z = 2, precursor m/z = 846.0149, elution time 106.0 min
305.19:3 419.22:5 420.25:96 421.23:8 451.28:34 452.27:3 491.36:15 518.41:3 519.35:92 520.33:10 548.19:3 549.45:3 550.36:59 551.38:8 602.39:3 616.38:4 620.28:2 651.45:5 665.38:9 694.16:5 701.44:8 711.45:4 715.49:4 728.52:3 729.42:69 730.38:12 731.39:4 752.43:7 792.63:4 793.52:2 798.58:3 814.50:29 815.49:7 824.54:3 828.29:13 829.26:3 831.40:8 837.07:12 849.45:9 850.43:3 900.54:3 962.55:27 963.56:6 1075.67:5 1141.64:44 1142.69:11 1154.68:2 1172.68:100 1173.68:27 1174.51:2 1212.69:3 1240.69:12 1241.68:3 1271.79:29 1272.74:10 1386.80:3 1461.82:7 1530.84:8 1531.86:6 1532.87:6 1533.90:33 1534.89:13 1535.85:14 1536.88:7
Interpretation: [TMTpro]-DVPLLPSDVK[TMTpro] (near certain)
Intensity explained: 81%
Bond coverage: 9 of 9
From protein: Helicase MOV-10 (MOV10, Q9HCE1)
Protein positions: 480-489
Precursor neutral mass: 1690.015 Da
Order not fixed by the main ion series: none
What each peak is: 451.28 (y1); 550.36 (y2); 665.38 (y3); 752.43 (y4); 849.45 (y5); 962.55 (y6); 1075.67 (y7); 1172.68 (y8); 1271.79 (y9); 420.25 (b1); 519.35 (b2); 616.38 (b3); 729.42 (b4); 1141.64 (b8); 1240.69 (b9); 831.40 (y5-H2O); 1154.68 (y8-H2O); 711.45 (b4-H2O); 824.54 (b5-H2O); 491.36 (a2); 701.44 (a4); 814.50 (a5); 1212.69 (a9); 837.07 (parent-H2O 2+); 421.23 (b1 M+1); 452.27 (y1 M+1); 520.33 (b2 M+1); 551.38 (y2 M+1); 730.38 (b4 M+1); 850.43 (y5 M+1); 963.56 (y6 M+1); 1142.69 (b8 M+1); 1173.68 (y8 M+1); 1241.68 (b9 M+1); 1272.74 (y9 M+1)

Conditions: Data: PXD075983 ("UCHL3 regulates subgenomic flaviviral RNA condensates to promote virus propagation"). The biological source of the sample is Homo sapiens. Experimental condition: strain: HEK293; material: streptavidin pulldown of cell lysate; extract: biotinylated proteins (BASU proximity labelling, streptavidin enrichment); mixed conditions: ZIKV sfRNA-BoxB or control RNA motif, Zika virus or mock infection. Enzymatic digestion was performed using trypsin. For these measurements the instrument was Q Exactive HF and fragmentation was done by CID. MS2 resolution: low (0.5 m/z tolerance).